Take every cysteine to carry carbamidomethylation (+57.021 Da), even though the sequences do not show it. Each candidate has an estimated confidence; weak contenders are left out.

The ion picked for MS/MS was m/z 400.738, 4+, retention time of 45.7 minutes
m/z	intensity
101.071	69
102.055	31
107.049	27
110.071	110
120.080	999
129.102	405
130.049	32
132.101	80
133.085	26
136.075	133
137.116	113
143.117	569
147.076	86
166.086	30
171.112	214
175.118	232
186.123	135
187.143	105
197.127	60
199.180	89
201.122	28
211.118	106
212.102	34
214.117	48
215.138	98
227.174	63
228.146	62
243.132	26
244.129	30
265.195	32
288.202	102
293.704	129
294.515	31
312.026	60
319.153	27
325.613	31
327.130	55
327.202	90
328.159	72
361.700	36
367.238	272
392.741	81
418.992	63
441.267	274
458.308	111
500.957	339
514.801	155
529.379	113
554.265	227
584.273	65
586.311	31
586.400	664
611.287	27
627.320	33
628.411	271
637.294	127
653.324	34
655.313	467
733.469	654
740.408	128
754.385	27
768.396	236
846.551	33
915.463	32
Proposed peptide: VARPGGDTIFGKIIR
Certainty: 99%
Modified residues: none
Matched intensity: 55%
Bonds covered: 8 of 14
Protein match: Adenosine 5'-monophosphoramidase HINT1 (HINT1, P49773)
Location: 10-24
Observed mass: 1598.923 Da
Order not shown by the fragments: R3-T8, K12-I13
What each peak is: {"imm. F": 120.080, "a2": 143.117, "b2": 171.112, "y1": 175.118, "int. GK": 186.123, "int. TI-CO": 187.143, "int. TI-H2O": 197.127, "int. II-CO": 199.180, "int. PGG": 212.102, "int. TI": 215.138, "int. II": 227.174, "int. AR": 228.146, "y4^2": 265.195, "y2": 288.202, "y5^2": 293.704, "int. PGGD": 327.130, "y6^2": 367.238, "y14^3": 500.957, "y4": 529.379, "y5": 586.400, "y6": 733.469, "b8": 754.385, "y7": 846.551}

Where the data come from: The sample derives from Homo sapiens. Sample conditions: material: cell lysate; method: SILAC, Q Exactive; silac pair: MCF-10A vs MCF-7. Ion dissociation was performed by HCD.